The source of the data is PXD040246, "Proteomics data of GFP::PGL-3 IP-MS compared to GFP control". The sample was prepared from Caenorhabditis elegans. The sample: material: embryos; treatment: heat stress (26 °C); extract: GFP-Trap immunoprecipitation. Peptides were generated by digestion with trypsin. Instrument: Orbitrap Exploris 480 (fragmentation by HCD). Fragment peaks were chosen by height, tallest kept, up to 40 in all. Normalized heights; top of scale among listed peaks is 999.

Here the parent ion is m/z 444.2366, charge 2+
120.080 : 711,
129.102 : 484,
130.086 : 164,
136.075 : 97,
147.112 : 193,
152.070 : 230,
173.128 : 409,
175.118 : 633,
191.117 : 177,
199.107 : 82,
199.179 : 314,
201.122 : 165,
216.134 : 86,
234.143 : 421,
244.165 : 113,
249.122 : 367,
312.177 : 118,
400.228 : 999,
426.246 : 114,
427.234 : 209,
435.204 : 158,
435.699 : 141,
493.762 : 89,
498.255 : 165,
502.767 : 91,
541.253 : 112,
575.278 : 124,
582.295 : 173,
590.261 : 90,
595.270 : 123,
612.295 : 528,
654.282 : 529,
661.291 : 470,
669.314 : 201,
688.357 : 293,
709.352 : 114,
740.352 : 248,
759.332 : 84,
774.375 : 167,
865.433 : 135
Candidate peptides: {"ILAADC(cam)PK": "high"}
Chemical formula: C38H66N10O12S; Calculated monoisotopic mass: 886.4582 Da; Precursor error: +0.5 ppm; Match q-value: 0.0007; Source protein: Phosducin thioredoxin-like domain-containing protein (mau-8, Q9U1X7); Protein positions: 170-177; Order taken from the database: A4-C6
Ions assigned: y1-H2O at 129.10; y6 at 661.29; a2 at 199.18; y1 at 147.11; y7 at 774.38; y1-NH3 at 130.09; y2 at 244.17; y5 at 590.26